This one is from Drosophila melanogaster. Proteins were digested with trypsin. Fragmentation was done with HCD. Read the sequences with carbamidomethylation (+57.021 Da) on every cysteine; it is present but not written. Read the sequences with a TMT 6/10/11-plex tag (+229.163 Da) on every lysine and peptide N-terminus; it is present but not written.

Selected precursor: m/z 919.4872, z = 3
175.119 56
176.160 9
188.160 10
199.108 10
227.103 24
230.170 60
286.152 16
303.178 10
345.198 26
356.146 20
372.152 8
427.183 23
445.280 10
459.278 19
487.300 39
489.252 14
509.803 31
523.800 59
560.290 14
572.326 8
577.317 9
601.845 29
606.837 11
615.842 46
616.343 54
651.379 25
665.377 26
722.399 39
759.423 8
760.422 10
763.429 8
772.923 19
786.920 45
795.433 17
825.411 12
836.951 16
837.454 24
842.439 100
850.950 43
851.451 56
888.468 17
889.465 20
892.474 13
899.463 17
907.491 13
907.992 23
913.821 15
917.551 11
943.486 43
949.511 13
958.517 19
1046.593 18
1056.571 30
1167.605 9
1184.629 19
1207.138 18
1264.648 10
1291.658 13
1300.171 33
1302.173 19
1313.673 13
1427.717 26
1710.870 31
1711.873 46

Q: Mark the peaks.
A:
- 175.12: y1
- 303.18: y2
- 487.30: y4
- 616.34: y5
- 842.44: y7
- 943.49: y8
- 1056.57: y9
- 1184.63: y10
- 1313.67: y11
- 1427.72: y12
- 1710.87: y15
- 345.20: b1
- 489.25: b3
- 560.29: b4
- 917.55: b5
- 459.28: b5^2
- 1046.59: b6
- 523.80: b6^2
- 572.33: b7^2
- 615.84: b8^2
- 665.38: b9^2
- 722.40: b10^2
- 786.92: b11^2
- 850.95: b12^2
- 907.49: b13^2
- 286.15: y2-NH3
- 825.41: y7-NH3
- 1167.61: y10-NH3
- 606.84: b8-H2O^2
- 949.51: b14-NH3^2
- 913.82: parent-NH3^3
- 199.11: internal-TP
- 227.10: internal-EP
- 356.15: internal-PEE
- 372.15: internal-NEQ
- 427.18: internal-PEEA
- 230.17: cleaved tag
- 851.45: b12^2 iso1
- 907.99: b13^2 iso1
- 1711.87: y15 iso1

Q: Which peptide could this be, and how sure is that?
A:
- DGSAKEPSVNEQLTPEEALQR (99%)